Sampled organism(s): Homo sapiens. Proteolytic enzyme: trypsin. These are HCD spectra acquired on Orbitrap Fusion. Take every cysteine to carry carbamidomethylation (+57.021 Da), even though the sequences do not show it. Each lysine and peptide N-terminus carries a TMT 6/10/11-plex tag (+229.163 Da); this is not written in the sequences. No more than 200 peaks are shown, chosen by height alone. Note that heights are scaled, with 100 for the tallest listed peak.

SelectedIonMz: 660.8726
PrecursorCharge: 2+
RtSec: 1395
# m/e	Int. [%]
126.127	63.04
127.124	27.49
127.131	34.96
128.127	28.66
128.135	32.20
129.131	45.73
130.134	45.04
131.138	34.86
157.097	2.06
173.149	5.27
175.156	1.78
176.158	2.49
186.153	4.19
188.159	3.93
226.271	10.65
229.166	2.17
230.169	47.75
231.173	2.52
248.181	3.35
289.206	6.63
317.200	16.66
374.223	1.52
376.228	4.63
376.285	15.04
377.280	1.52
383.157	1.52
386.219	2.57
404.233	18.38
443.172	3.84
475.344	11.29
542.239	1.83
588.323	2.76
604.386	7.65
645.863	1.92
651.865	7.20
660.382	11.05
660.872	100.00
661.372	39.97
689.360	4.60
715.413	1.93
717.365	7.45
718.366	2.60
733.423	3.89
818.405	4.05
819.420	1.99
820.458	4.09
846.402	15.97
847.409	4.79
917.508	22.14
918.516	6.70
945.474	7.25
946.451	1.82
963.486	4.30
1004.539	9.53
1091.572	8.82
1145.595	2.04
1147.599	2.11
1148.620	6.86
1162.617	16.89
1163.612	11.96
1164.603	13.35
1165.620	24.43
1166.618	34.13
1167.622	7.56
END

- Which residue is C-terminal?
  Lysine, symbol K.

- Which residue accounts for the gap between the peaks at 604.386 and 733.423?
  Subtraction gives 129.037, which matches the residue mass of glutamate (E) (129.043).

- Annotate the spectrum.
  475.344 = y_2, 604.386 = y_3, 733.423 = y_4, 820.458 = y_5, 917.508 = y_6, 1004.539 = y_7, 317.200 = b_1, 404.233 = b_2, 588.323 = b_4, 717.365 = b_5, 846.402 = b_6, 945.474 = b_7, 715.413 = y_4-H2O, 386.219 = b_2-H2O, 289.206 = a_1, 689.360 = a_5, 818.405 = a_6, 651.865 = precursor-H2O++, 660.872 = precursor++, 230.169 = intact tag, 126.127 = tag reporter, 127.124 = tag reporter, 127.131 = tag reporter, 128.127 = tag reporter, 128.135 = tag reporter, 129.131 = tag reporter, 130.134 = tag reporter, 131.138 = tag reporter, 231.173 = intact tag isotope, 661.372 = precursor++ isotope, 718.366 = b_5 isotope, 847.409 = b_6 isotope, 918.516 = y_6 isotope

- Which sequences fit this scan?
  SSPSEEVK, 99%

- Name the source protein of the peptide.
  Cullin-associated NEDD8-dissociated protein 1 (CAND1, Q86VP6), residues 866 to 873.

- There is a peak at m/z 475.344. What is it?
  The ion y_2 accounts for m/z 475.344: the last 2 residues (VK), charge 1+.